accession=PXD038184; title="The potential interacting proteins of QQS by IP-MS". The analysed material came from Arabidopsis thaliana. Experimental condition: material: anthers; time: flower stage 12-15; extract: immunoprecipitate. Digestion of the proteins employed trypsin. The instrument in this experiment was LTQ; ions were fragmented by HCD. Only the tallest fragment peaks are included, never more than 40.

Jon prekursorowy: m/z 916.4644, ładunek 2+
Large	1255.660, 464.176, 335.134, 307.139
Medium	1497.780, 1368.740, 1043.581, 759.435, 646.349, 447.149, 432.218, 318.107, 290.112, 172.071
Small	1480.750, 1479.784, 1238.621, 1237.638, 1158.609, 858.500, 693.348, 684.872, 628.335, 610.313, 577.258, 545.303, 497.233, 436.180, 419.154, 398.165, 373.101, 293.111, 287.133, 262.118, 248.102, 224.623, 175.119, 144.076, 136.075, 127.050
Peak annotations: {"175.12": "y1+ +R", "432.22": "y4+ +GAE", "545.30": "y5+ +I", "646.35": "y6+ +T", "759.44": "y7+ +I", "858.50": "y8+ +V", "1043.58": "y10+ +GQ", "1158.61": "y11+ +D", "1255.66": "y12+ +P", "628.34": "y12++", "1368.74": "y13+ +L", "684.87": "y13++", "1497.78": "y14+ +E", "172.07": "b1+ +(+57.02)-N", "335.13": "b2+ +Y", "464.18": "b3+ +E", "577.26": "b4+ +L", "287.13": "y2-NH3+", "1237.64": "y12-H2O+", "1238.62": "y12-NH3+", "1479.78": "y14-H2O+", "1480.75": "y14-NH3+", "318.11": "b2-NH3+", "447.15": "b3-NH3+", "144.08": "a1+", "307.14": "a2+", "436.18": "a3+", "293.11": "internal YE", "398.17": "internal PDGQ", "497.23": "internal PDGQV", "136.08": "imm Y"}
Possible identities: {"(+57.02)-NYELPDGQVITIGAER": "more likely than not, 75%"}
Measured neutral mass: 1830.914 Da